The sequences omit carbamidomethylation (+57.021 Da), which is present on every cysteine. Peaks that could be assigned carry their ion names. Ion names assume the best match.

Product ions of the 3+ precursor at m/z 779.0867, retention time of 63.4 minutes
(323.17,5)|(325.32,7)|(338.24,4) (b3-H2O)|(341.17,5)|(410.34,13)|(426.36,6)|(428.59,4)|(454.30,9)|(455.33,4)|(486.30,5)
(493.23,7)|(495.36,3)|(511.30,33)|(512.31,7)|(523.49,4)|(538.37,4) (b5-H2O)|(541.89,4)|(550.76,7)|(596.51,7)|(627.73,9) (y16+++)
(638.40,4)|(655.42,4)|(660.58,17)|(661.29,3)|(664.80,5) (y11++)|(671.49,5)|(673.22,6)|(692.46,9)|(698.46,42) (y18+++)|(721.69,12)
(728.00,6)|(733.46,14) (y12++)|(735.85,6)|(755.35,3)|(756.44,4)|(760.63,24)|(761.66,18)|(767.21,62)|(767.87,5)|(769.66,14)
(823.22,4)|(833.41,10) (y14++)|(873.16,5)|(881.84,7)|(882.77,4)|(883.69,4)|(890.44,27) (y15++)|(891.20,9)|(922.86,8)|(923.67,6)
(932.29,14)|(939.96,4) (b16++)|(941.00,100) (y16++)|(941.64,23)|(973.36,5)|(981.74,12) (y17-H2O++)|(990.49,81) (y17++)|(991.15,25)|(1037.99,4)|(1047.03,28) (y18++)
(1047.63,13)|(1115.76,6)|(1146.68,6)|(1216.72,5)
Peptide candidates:
1. ELIVTNSIHLDEDR(+10.01)K(+8.01)PSNTK(+8.01) [firm]
Modified residues: a heavy SILAC label on R14, a heavy SILAC label on K15 and a heavy SILAC label on K20; Error: -0.3 ppm; Backbone bonds with an ion: 8 of 19; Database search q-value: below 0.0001; Protein match: Ribose-phosphate pyrophosphokinase (prs, P65236); Location: 276-295; Measured neutral mass: 2334.238 Da

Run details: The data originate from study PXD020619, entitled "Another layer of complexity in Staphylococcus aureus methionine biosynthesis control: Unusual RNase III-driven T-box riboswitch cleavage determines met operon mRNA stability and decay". Sampled organism(s): Staphylococcus aureus subsp. aureus str. Newman. Proteolysis was carried out with trypsin. Ion dissociation was performed by CID. MS2 resolution: low (0.5 m/z tolerance).